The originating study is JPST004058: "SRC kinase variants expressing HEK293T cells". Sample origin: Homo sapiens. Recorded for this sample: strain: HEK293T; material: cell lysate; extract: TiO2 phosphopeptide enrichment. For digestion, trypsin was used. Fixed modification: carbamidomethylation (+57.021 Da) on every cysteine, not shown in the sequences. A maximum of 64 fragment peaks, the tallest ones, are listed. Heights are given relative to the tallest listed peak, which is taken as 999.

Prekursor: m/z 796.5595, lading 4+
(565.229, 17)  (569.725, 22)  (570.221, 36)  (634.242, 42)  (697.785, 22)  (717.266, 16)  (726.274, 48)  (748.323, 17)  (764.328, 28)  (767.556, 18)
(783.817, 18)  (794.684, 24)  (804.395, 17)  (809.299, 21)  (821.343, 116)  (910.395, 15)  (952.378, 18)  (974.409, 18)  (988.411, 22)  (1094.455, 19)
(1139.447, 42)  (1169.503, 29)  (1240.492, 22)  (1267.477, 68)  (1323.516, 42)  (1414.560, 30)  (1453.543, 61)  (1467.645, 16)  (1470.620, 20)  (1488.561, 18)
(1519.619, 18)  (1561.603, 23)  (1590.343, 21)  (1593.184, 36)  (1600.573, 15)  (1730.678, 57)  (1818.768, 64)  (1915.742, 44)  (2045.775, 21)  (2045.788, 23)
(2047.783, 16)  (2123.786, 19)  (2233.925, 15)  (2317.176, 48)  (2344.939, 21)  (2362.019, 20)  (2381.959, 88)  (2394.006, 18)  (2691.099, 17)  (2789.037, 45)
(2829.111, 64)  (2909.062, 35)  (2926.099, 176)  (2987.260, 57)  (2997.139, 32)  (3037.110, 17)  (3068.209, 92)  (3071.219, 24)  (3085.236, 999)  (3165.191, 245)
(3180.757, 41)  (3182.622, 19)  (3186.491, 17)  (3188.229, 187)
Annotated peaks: y6 at 804.395, y9++ at 565.229, y12 at 1488.561, y13++ at 809.299, y14 at 1730.678, y17 at 2045.788, y23 at 2789.037, y24 at 2926.099, y25 at 2997.139, b7 at 952.378, b9++ at 569.725, b10 at 1267.477, b10++ at 634.242, b12 at 1453.543, b13++ at 783.817, b25 at 3037.110, y10-H2O at 1240.492, y13-H3PO4 at 1519.619, y13-NH3 at 1600.573, y16-H3PO4 at 1818.768, y17-H3PO4++ at 974.409, y24-NH3 at 2909.062, y24-H3PO4++ at 1414.560, b10-H3PO4 at 1169.503, b18-H3PO4 at 2123.786
Rank 1: WAHDKFS[Phospho]GEEGEIEDDES[Phospho]GTENREEK (prob. 65%) / WAHDKFS[Phospho]GEEGEIEDDESGT[Phospho]ENREEK (prob. 35%)
The site of the modification is ambiguous.
Taxon: Homo sapiens
Observed mass: 3182.209 Da